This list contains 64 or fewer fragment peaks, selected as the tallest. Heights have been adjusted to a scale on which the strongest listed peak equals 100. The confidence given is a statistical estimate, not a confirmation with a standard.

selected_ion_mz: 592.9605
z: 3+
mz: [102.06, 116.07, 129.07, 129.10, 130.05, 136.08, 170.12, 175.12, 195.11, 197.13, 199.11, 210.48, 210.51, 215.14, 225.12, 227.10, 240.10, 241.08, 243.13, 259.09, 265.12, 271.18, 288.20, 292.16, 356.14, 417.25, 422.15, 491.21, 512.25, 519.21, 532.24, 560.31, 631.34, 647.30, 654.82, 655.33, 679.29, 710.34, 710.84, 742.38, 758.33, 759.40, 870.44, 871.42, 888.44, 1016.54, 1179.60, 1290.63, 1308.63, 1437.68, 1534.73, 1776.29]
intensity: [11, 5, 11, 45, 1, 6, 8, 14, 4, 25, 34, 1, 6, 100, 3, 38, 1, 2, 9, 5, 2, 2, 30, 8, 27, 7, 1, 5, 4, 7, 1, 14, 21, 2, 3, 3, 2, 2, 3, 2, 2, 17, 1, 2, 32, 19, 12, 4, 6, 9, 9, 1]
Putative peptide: EIPEEYKEQAE[Methyl]ELR (confidence 0.90)
Molecular formula: C77H121N19O29
Calculated mass: 1775.8578 Da
Precursor error: +1.1 ppm
Explained intensity: 79%
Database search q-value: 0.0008
Protein match: Elongation factor G (fusA, P80868)
Position in protein: 198-211
Taxon: Bacillus subtilis
Annotated peaks: 102.06 a1; 136.08 immonium Y; 175.12 y1; 199.11 int. PE-CO; 215.14 a2; 225.12 b2-H2O; 227.10 int. PE; 241.08 int. EE-H2O; 243.13 b2; 259.09 int. EE; 271.18 y2-NH3; 288.20 y2; 292.16 int. YK; 356.14 int. PEE; 417.25 y3; 422.15 int. EEY; 512.25 y12 3+; 519.21 int. PEEY; 560.31 y4; 631.34 y5; 647.30 int. PEEYK; 654.82 y10 2+; 710.34 y11-H2O 2+; 710.84 y11-NH3 2+; 742.38 y6-NH3; 759.40 y6; 870.44 y7-H2O; 871.42 b7-H2O; 888.44 y7; 1016.54 y8; 1179.60 y9; 1290.63 y10-H2O; 1308.63 y10; 1437.68 y11; 1534.73 y12

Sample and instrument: The sample derives from Bacillus subtilis subsp. subtilis str. 168. Sample conditions: strain: 168. Proteins were digested with trypsin. Instrument used: Q Exactive.